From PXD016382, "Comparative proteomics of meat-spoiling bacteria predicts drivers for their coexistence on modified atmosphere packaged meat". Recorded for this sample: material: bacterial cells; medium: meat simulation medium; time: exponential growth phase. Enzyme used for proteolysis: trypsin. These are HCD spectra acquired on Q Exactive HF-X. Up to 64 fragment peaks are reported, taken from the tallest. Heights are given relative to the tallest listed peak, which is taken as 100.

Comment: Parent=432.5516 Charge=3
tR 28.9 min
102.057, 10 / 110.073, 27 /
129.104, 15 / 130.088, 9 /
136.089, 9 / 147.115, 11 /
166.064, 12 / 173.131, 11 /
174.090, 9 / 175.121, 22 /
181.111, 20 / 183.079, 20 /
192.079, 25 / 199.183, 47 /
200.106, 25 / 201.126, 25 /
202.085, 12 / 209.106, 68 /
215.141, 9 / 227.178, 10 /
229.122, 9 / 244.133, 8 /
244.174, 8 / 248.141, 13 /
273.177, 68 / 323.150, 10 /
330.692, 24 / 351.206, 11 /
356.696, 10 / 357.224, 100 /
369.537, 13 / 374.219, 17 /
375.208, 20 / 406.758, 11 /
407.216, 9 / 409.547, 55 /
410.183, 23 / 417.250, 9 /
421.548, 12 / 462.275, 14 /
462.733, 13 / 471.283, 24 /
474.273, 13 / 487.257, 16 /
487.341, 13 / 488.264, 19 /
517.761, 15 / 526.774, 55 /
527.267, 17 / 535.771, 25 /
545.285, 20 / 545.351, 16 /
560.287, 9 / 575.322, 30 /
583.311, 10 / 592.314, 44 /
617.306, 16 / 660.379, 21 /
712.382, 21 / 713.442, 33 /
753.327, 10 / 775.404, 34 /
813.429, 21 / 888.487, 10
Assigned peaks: 147.115 is y1, 487.257 is y4, 244.133 is y4^2, 130.088 is y1-17, 102.057 is immonium E, 110.073 is immonium H
What it could be:
* LNHDLTDPENK: tentative, 60%